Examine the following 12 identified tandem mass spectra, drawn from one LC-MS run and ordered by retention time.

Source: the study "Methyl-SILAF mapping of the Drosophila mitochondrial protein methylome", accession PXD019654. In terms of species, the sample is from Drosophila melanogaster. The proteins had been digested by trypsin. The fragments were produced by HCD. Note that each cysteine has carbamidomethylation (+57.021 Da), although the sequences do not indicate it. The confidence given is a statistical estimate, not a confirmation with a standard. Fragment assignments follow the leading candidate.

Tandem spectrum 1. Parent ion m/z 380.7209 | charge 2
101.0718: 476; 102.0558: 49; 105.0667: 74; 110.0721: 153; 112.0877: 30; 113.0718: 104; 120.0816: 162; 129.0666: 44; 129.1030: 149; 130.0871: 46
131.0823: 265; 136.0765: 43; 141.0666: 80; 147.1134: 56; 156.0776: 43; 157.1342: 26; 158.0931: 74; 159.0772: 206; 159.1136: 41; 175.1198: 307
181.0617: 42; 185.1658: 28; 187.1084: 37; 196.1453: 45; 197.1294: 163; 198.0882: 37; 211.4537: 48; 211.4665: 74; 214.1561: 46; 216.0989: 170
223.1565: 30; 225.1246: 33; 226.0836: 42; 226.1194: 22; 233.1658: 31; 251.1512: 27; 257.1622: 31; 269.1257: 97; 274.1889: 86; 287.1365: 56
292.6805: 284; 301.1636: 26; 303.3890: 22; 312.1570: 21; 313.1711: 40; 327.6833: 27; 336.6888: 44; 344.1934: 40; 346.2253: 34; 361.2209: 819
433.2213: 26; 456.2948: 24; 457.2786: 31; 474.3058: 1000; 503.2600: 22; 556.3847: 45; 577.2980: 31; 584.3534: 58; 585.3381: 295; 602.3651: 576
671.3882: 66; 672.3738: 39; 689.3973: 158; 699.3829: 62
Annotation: 175.1198 y1 +R | 274.1889 y2 +V | 361.2209 y3 +S | 474.3058 y4 +I | 602.3651 y5 +Q | 689.3973 y6 +S | 159.0772 b2 +AS | 287.1365 b3 +Q | 158.0931 y1-NH3 | 257.1622 y2-NH3 | 344.1934 y3-NH3 | 456.2948 y4-H2O | 457.2786 y4-NH3 | 584.3534 y5-H2O | 585.3381 y5-NH3 | 292.6805 y5-H2O++ | 671.3882 y6-H2O | 672.3738 y6-NH3 | 336.6888 y6-NH3++ | 141.0666 b2-H2O | 269.1257 b3-H2O | 131.0823 a2 | 159.1136 int(SV-CO) | 187.1084 int(SV) | 198.0882 int(SQ-H2O) | 216.0989 int(SQ) | 101.0718 imm Q | 112.0877 imm R-NH3
Match: ASQISVR
Probability: 0.99
Alternatives: none

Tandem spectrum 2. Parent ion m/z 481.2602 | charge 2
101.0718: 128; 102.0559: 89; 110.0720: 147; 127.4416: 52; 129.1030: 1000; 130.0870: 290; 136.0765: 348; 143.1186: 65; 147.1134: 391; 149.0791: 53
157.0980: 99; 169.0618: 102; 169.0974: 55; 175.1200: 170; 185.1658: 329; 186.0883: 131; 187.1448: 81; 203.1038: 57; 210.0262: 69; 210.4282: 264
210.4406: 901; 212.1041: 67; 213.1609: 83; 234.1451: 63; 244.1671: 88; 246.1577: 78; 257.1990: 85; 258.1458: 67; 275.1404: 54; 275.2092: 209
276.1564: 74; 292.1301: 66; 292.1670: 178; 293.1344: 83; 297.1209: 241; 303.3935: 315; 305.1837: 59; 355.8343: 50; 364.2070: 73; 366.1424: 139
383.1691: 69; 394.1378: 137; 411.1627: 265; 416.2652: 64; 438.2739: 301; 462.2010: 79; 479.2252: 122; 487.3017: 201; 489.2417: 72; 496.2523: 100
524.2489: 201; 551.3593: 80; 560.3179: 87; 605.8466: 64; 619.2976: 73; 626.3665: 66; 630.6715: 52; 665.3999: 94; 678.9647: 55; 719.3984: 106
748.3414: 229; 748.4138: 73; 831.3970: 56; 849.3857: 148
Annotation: 147.1134 y1 +K | 275.2092 y2 +K | 438.2739 y3 +Y | 551.3593 y4 +I | 665.3999 y5 +N | 169.0618 b2 +[Gln->pyro-Glu]-QG | 297.1209 b3 +Q | 411.1627 b4 +N | 524.2489 b5 +I | 129.1030 y1-H2O | 130.0870 y1-NH3 | 257.1990 y2-H2O | 394.1378 b4-NH3 | 383.1691 a4 | 496.2523 a5 | 101.0718 imm Q | 136.0765 imm Y
Match: [Gln->pyro-Glu]-QGQNIYKK
Probability: 0.99
Alternatives: none

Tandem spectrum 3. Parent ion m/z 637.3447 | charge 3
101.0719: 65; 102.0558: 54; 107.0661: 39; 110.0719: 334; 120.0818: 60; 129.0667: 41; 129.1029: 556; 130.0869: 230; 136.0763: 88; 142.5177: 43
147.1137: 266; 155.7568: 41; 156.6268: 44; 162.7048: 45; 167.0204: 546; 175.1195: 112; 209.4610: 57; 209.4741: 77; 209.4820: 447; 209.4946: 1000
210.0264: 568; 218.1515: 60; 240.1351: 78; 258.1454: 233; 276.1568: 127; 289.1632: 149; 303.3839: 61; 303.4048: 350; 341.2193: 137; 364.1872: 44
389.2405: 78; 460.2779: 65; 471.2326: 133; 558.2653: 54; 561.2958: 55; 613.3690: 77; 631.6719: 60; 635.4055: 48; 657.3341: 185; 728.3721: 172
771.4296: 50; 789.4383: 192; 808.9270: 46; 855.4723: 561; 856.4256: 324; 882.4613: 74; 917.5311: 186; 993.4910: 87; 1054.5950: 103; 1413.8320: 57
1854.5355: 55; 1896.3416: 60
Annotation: 147.1137 y1 +K | 276.1568 y2 +E | 389.2405 y3 +L | 460.2779 y4 +A | 789.4383 y7 +DIT | 917.5311 y8 +K | 1054.5950 y9 +H | 471.2326 b4 | 558.2653 b5 +S | 657.3341 b6 +V | 728.3721 b7 +A | 856.4256 b8 +Q | 993.4910 b9 +H | 561.2958 b10++ +K | 882.4613 b16++ | 129.1029 y1-H2O | 130.0869 y1-NH3 | 258.1454 y2-H2O | 771.4296 y7-H2O | 808.9270 b15-H2O++ | 101.0719 a1 | 631.6719 precursor-NH3+++ | 102.0558 imm E | 110.0719 imm H
Match: QRADSVAQHKDITALEK
Probability: 0.99
Alternatives: none

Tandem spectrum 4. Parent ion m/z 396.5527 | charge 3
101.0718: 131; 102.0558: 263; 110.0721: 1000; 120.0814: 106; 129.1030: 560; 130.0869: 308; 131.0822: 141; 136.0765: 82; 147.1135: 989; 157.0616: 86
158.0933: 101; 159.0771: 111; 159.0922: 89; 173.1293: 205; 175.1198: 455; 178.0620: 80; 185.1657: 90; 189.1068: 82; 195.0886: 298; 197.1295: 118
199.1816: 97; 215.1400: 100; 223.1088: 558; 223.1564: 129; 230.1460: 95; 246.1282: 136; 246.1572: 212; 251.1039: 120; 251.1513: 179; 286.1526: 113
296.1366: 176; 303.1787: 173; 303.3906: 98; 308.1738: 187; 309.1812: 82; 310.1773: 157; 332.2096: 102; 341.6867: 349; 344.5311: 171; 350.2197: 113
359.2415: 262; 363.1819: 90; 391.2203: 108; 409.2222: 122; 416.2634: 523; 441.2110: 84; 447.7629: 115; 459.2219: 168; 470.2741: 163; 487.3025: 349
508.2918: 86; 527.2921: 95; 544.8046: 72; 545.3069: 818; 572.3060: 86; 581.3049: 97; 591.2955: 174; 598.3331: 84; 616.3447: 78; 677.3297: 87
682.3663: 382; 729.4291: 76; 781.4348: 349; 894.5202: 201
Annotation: 175.1198 y1 +R | 246.1572 y2 +A | 359.2415 y3 +L | 487.3025 y4 +Q | 616.3447 y5 +E | 729.4291 y6 +L | 459.2219 b4 | 572.3060 b5 +L | 158.0933 y1-NH3 | 470.2741 y4-NH3 | 598.3331 y5-H2O | 441.2110 b4-H2O | 101.0718 imm Q | 102.0558 imm E
Match: SDKQLEQLAR
Probability: 0.99
Alternatives: none

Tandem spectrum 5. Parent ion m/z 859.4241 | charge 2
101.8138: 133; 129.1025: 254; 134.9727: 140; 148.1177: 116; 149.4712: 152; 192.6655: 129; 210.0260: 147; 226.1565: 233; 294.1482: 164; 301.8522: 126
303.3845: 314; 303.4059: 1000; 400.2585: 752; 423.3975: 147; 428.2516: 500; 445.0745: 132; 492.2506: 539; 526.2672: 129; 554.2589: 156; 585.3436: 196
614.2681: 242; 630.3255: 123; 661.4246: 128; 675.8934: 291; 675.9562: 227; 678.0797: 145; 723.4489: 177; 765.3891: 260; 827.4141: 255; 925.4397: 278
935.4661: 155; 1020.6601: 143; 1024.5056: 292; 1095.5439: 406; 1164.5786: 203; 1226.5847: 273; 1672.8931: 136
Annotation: 294.1482 y2 +M[Oxidation]K | 492.2506 y4 +PT | 935.4661 y9 | 1164.5786 y11 +TQ | 554.2589 b5 | 925.4397 b9 | 1024.5056 b10 +V | 1095.5439 b11 +A | 1226.5847 b12 +M | 129.1025 y1-H2O | 428.2516 y4-CH4SO | 630.3255 y6-CH4SO | 827.4141 precursor-CH4SO++
Match: TDVTHTQAAVAMPTM[Oxidation]K
Probability: 0.90
Alternatives: none

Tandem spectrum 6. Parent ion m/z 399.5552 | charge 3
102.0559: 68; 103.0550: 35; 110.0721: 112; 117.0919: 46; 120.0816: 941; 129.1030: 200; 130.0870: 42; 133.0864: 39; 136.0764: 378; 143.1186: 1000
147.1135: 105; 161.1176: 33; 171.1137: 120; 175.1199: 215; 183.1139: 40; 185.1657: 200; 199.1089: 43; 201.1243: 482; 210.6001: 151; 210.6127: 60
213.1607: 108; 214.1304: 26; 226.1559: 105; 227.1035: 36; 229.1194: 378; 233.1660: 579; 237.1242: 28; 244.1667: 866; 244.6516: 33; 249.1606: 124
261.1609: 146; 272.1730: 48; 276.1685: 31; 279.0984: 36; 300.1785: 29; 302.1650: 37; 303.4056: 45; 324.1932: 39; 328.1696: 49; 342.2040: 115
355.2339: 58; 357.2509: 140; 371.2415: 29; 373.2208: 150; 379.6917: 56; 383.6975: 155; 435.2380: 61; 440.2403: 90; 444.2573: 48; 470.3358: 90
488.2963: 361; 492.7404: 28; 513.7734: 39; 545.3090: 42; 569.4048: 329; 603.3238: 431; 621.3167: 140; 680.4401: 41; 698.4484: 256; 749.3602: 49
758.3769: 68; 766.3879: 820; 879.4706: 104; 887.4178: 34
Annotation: 175.1199 y1 +R | 488.2963 y4 +GQK | 244.6516 y4++ | 603.3238 y5 +D | 302.1650 y5++ | 383.6975 y6++ +Y | 879.4706 y7 +L | 440.2403 y7++ | 513.7734 y8++ +F | 171.1137 b2 +GI | 766.3879 b7 | 749.3602 y6-NH3 | 143.1186 a2 | 233.1660 int(IF-CO) | 261.1609 int(IF) | 279.0984 int(YD) | 120.0816 imm F | 136.0764 imm Y
Match: GIFLYDGQKR
Probability: 0.99
Alternatives: none
Probable co-eluting peptide: VEVLLPK, 2+, precursor 399.26. Ions: 147.1135 y1 | 229.1194 b2 | 244.1667 y2 | 357.2509 y3 | 470.3358 y4 | 569.4048 y5 | 698.4484 y6

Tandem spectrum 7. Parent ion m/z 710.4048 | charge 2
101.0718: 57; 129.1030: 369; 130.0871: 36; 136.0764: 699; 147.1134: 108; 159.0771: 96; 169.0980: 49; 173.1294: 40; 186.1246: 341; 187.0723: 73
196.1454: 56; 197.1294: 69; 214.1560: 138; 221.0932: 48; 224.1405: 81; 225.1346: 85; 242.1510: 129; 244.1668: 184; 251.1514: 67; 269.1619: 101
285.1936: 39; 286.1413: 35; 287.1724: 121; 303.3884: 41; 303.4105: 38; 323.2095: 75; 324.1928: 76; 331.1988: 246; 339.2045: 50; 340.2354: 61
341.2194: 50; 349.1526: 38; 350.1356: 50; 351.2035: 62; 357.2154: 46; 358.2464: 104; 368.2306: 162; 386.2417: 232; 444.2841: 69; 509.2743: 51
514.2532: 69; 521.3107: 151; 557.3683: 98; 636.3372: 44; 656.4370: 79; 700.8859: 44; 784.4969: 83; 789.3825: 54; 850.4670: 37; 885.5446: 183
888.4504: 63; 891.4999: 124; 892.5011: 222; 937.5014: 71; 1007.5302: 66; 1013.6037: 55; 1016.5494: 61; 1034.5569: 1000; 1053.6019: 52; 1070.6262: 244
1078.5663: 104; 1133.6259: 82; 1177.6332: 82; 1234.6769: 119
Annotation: 147.1134 y1 +K | 521.3107 y5 | 636.3372 y6 +D | 850.4670 y8 +TL | 937.5014 y9 +S | 1034.5569 y10 +P | 1133.6259 y11 +V | 1234.6769 y12 +T | 186.1246 b2 +GK | 287.1724 b3 +T | 386.2417 b4 +V | 129.1030 y1-H2O | 130.0871 y1-NH3 | 1016.5494 y10-H2O | 169.0980 b2-NH3 | 269.1619 b3-H2O | 368.2306 b4-H2O | 358.2464 a4 | 286.1413 int(PST) | 514.2532 int(PSTLD)
Match: GKTVPSTLDGFAVK
Probability: 0.90
Alternatives: none

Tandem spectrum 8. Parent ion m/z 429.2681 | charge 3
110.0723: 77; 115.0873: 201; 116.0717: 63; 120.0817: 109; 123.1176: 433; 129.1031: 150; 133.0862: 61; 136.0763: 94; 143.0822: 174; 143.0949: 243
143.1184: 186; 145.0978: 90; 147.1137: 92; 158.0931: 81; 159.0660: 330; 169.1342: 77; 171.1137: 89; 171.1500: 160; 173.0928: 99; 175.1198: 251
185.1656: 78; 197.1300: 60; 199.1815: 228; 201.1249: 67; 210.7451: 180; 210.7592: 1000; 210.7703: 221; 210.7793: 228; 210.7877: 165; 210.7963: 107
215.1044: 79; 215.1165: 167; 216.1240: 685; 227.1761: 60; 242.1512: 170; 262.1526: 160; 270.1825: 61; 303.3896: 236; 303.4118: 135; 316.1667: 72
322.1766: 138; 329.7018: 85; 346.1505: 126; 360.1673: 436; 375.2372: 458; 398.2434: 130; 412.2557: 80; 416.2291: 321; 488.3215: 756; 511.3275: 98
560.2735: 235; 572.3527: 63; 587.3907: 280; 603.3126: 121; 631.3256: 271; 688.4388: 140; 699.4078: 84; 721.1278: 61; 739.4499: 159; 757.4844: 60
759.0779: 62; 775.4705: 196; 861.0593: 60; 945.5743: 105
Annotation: 175.1198 y1 +R | 262.1526 y2 +S | 375.2372 y3 +L | 488.3215 y4 +I | 587.3907 y5 +V | 688.4388 y6 +T | 775.4705 y7 +S | 945.5743 y9 +GI | 143.0822 b2 +AA | 242.1512 b3 +V | 398.2434 b5 +VG | 511.3275 b6 +I | 699.4078 b8 +ST | 158.0931 y1-NH3 | 115.0873 a2 | 270.1825 int(AVV)
Match: AAVVGISTVILSR
Probability: 0.99
Alternatives: none

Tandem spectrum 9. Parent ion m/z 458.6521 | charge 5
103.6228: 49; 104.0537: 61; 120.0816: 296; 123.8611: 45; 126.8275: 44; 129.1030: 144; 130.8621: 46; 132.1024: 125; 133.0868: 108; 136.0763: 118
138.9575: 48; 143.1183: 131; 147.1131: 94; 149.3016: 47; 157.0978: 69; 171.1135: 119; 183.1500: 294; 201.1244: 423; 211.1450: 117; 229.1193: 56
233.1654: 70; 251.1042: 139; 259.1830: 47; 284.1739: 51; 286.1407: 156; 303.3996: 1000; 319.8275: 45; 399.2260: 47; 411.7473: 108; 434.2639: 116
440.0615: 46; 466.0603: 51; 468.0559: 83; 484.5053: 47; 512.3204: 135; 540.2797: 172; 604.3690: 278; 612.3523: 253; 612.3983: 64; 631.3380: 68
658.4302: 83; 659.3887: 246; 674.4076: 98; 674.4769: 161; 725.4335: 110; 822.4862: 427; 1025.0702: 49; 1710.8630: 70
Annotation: 147.1131 y1 +K | 284.1739 y2 +H | 612.3523 y6 | 725.4335 y7 +L | 822.4862 y8 +P | 411.7473 y8++ | 229.1193 b2 +DL | 286.1407 b3 +G | 399.2260 b4 +L | 129.1030 y1-H2O | 201.1244 a2
Match: DLGLASGVANASNSPIPLGSLAHK
Probability: 0.90
Alternatives: none

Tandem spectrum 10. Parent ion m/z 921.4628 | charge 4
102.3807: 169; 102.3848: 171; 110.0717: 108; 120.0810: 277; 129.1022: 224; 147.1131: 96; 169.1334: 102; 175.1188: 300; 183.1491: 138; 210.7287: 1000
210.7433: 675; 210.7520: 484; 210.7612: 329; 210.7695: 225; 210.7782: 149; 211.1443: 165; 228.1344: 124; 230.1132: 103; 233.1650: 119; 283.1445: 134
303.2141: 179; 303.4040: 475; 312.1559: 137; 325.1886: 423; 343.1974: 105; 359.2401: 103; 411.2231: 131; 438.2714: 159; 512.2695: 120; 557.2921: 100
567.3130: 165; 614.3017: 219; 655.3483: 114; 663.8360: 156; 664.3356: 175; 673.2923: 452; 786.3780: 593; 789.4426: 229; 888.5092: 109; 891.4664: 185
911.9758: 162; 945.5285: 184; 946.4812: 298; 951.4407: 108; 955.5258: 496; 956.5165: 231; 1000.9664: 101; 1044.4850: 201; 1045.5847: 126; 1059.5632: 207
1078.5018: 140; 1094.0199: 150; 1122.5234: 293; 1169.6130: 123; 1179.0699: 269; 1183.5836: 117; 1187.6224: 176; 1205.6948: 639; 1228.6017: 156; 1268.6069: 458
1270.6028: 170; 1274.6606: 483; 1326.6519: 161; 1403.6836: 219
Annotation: 147.1131 y1 +K | 303.2141 y2 +R | 1078.5018 y8 | 951.4407 y15++ | 1000.9664 y16++ +V | 1044.4850 y17++ +S | 1094.0199 y18++ +V | 1122.5234 y19++ +G | 1179.0699 y20++ +L | 786.3780 y20+++ | 1228.6017 y21++ +V | 655.3483 b5 | 614.3017 b10++ | 1326.6519 b11 +V | 663.8360 b11++ | 891.4664 b16++ | 129.1022 y1-H2O | 343.1974 int(GVSV) | 110.0717 imm H | 120.0810 imm F | 664.3356 b11++ isotope
Match: IKEFHDINTEVLGVSVDSHFSHLTWCNVDRK
Probability: 0.90
Alternatives: none

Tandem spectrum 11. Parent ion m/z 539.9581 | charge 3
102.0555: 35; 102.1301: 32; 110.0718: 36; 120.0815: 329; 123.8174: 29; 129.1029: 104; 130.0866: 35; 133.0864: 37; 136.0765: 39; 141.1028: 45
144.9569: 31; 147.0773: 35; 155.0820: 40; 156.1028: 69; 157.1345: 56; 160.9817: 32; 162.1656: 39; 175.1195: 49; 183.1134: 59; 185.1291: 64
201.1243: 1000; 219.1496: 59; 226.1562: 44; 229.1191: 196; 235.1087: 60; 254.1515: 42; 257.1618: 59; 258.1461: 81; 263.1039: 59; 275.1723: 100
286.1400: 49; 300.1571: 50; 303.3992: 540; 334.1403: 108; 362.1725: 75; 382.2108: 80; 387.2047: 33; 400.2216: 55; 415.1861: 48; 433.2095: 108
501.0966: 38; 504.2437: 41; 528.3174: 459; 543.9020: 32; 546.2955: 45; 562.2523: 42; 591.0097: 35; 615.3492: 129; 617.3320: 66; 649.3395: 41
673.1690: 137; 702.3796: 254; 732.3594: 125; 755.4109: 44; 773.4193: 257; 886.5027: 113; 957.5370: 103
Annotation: 275.1723 y2 +QK | 528.3174 y5 +PGV | 615.3492 y6 +S | 702.3796 y7 +S | 773.4193 y8 +A | 886.5027 y9 +L | 957.5370 y10 +A | 229.1191 b2 +DI | 300.1571 b3 +A | 415.1861 b4 +D | 562.2523 b5 +F | 732.3594 b7 +VA | 129.1029 y1-H2O | 130.0866 y1-NH3 | 257.1618 y2-H2O | 258.1461 y2-NH3 | 755.4109 y8-H2O | 201.1243 a2 | 155.0820 int(PG) | 157.1345 int(IA-CO) | 185.1291 int(IA) | 235.1087 int(DF-CO) | 254.1515 int(PGV) | 263.1039 int(DF) | 334.1403 int(ADF) | 362.1725 int(DFV) | 382.2108 int(PGVQ) | 433.2095 int(ADFV) | 120.0815 imm F
Match: DIADFVALASSPGVQK
Probability: 0.99
Alternatives: none

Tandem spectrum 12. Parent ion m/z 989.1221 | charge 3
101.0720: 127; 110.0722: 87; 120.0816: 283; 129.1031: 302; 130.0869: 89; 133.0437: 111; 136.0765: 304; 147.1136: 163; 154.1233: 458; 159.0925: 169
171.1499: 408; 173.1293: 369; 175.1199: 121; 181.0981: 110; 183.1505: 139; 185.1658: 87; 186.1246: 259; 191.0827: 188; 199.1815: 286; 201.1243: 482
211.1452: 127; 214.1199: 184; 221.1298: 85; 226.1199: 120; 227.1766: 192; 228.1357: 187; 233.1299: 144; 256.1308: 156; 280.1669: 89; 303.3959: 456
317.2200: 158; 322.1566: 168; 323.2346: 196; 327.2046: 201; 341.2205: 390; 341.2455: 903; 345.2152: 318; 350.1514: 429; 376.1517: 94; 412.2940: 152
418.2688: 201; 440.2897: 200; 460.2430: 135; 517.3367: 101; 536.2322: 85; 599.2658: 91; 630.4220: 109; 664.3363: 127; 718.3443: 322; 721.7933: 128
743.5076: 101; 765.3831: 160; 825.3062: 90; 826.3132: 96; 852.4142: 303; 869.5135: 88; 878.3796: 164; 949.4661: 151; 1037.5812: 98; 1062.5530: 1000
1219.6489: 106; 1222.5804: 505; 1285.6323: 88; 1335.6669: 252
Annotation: 147.1136 y1 +K | 345.2152 y3 +PT | 460.2430 y4 +D | 664.3363 y6 +GF | 765.3831 y7 +T | 852.4142 y8 +S | 1062.5530 y10 +PL | 1222.5804 y11 +C | 1335.6669 y12 +L | 350.1514 b2 +YW | 536.2322 b3 +W | 825.3062 b5 +CE | 129.1031 y1-H2O | 130.0869 y1-NH3 | 327.2046 y3-H2O | 322.1566 a2 | 120.0816 imm F | 133.0437 imm C(cam) | 136.0765 imm Y | 159.0925 imm W | 826.3132 b5 isotope
Match: YWWCESSTSTATAVLCPLSTGFDPTK
Probability: 0.90
Alternatives: none